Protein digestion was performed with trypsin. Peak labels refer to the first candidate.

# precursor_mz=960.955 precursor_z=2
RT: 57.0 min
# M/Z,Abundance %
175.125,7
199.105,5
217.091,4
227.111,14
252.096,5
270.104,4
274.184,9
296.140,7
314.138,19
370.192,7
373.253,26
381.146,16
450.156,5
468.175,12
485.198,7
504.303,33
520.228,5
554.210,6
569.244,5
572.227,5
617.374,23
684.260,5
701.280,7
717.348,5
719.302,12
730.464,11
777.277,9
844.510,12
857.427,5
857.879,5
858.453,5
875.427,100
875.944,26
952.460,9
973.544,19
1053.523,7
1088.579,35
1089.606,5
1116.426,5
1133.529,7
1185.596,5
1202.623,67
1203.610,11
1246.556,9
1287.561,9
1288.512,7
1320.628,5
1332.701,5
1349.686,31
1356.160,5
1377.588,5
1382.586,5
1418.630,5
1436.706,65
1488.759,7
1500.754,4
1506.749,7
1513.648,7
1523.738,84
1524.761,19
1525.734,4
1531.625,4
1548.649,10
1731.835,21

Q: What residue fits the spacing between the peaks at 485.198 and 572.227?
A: gap=87.029; residue=serine (S); residue mass=87.032

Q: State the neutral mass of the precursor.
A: 1919.895 Da, where the mass equals 2 times (m/z − 1.00728).

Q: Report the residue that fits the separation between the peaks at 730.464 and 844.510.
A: The interval measures 114.046 and matches asparagine (N), residue mass 114.043.

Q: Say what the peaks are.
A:
175.13 y1
274.18 y2
373.25 y3
504.30 y4
617.37 y5
730.46 y6
844.51 y7
973.54 y8
1088.58 y9
1202.62 y10
1349.69 y11
1436.71 y12
1523.74 y13
875.43 y15++
485.20 b5
572.23 b6
719.30 b7
1548.65 b14
1185.60 y10-NH3
1332.70 y11-NH3
1506.75 y13-NH3
1731.84 y15-H2O
252.10 b3-NH3
381.15 b4-NH3
468.18 b5-NH3
554.21 b6-H2O
701.28 b7-H2O
1531.63 b14-NH3
952.46 parent-NH3++
314.14 internal-PES
1203.61 y10 iso1
1524.76 y13 iso1

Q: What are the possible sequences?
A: GNPESSFNDENLLMVVR (99%)

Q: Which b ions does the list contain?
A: b5, b6, b7 and b14.

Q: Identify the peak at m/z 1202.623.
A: The signal at m/z 1202.623 is annotated y10: the last 10 residues (NDENLLMVVR), charge 1+.

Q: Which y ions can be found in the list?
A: y1, y2, y3, y4, y5, y6, y7, y8, y9, y10, y11, y12, y13 and y15.